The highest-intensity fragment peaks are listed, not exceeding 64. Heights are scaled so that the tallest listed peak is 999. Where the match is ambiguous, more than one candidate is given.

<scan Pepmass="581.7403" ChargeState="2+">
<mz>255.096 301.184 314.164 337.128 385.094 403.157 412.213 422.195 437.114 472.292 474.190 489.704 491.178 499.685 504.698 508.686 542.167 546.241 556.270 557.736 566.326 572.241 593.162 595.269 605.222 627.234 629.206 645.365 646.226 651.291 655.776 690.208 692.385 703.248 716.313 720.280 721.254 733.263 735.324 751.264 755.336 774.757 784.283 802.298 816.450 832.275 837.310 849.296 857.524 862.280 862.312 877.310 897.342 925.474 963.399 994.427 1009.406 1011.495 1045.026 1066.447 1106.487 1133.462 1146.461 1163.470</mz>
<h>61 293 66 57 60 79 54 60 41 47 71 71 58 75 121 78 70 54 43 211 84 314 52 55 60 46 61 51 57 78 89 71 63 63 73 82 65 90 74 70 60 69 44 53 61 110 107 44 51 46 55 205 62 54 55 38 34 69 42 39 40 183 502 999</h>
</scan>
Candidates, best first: unassigned
Precursor neutral mass: 1161.466 Da

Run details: Species: Mus musculus. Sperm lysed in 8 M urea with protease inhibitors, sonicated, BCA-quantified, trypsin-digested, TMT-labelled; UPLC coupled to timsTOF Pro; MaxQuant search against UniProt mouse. Sample conditions: material: sperm from caudal epididymis; time: 8 weeks old; multiplexed genotypes: Tmem232 knockout and wild type. Digestion protease: trypsin. Instrument used: timsTOF Pro. These are deconvoluted peaks, so an ion of higher charge, the precursor included, can appear at its 1+ m/z.